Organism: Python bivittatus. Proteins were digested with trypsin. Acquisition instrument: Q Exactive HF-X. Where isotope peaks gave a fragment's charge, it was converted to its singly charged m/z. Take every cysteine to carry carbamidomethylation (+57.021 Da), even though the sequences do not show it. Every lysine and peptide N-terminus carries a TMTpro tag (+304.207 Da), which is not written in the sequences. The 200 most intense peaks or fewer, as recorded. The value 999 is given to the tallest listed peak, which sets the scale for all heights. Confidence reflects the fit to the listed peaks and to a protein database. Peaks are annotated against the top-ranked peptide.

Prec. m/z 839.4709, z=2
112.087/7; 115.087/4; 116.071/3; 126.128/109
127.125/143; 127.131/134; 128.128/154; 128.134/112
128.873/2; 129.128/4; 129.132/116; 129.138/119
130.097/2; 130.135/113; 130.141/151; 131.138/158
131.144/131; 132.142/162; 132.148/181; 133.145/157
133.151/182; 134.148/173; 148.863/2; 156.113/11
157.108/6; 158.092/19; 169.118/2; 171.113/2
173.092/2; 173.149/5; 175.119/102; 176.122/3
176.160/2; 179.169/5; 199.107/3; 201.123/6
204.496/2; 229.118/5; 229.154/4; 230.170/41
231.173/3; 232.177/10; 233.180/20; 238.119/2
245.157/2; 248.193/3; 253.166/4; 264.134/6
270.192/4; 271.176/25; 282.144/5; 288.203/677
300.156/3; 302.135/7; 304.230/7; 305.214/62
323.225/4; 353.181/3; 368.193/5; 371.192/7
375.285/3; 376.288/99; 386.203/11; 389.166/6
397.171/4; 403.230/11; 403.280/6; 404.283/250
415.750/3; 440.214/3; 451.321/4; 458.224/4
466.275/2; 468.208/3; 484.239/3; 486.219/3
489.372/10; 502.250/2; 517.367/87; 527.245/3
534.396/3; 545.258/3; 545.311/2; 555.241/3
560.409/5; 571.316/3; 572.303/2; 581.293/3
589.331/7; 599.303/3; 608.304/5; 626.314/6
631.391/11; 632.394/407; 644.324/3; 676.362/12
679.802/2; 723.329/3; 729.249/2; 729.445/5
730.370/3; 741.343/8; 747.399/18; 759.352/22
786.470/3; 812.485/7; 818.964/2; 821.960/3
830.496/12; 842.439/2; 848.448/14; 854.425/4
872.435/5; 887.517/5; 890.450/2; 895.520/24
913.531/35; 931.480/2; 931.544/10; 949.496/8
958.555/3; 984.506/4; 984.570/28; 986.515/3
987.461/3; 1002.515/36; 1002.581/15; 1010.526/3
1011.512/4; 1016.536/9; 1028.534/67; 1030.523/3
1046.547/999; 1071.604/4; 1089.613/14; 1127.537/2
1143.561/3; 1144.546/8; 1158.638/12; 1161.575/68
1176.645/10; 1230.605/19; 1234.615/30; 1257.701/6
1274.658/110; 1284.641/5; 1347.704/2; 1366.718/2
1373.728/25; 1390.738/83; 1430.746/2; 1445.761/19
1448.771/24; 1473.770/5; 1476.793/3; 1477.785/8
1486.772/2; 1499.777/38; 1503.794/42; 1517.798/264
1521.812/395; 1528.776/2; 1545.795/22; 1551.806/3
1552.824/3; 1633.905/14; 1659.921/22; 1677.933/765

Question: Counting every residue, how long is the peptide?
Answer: 13 residues in total.

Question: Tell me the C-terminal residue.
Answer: Arginine (R)

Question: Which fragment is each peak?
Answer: 175.119 (y1) | 288.203 (y2) | 403.230 (y3) | 589.331 (y5) | 676.362 (y6) | 747.399 (y7) | 848.448 (y8) | 949.496 (y9) | 1046.547 (y10) | 1161.575 (y11) | 581.293 (y11++) | 1274.658 (y12) | 404.283 (b1) | 517.367 (b2) | 632.394 (b3) | 729.445 (b4) | 830.496 (b5) | 931.544 (b6) | 1002.581 (b7) | 1089.613 (b8) | 1176.645 (b9) | 1390.738 (b11) | 157.108 (y1-H2O) | 158.092 (y1-NH3) | 270.192 (y2-H2O) | 271.176 (y2-NH3) | 386.203 (y3-NH3) | 571.316 (y5-H2O) | 572.303 (y5-NH3) | 730.370 (y7-NH3) | 931.480 (y9-H2O) | 1028.534 (y10-H2O) | 1143.561 (y11-H2O) | 1144.546 (y11-NH3) | 812.485 (b5-H2O) | 913.531 (b6-H2O) | 984.570 (b7-H2O) | 1071.604 (b8-H2O) | 1158.638 (b9-H2O) | 1257.701 (b10-H2O) | 376.288 (a1) | 489.372 (a2) | 1677.933 (precursor) | 171.113 (internal PT-CO) | 173.092 (internal TA) | 199.107 (internal PT) | 201.123 (internal ID-CO) | 229.118 (internal ID) | 282.144 (internal PTT-H2O) | 300.156 (internal PTT) | 302.135 (internal SVD) | 371.192 (internal PTTA) | 389.166 (internal SSVD) | 458.224 (internal PTTAS) | 545.258 (internal PTTASS) | 112.087 (R-NH3 immonium) | 305.214 (cleaved tag) | 126.128 (tag reporter) | 127.125 (tag reporter) | 127.131 (tag reporter) | 128.128 (tag reporter) | 128.134 (tag reporter) | 129.128 (tag reporter) | 129.132 (tag reporter) | 129.138 (tag reporter) | 130.135 (tag reporter) | 130.141 (tag reporter) | 131.138 (tag reporter) | 131.144 (tag reporter) | 132.142 (tag reporter) | 132.148 (tag reporter) | 133.145 (tag reporter) | 133.151 (tag reporter) | 134.148 (tag reporter) | 176.122 (y1 iso1)

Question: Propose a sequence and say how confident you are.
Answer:
- VIDPTTASSVDLR [near certain]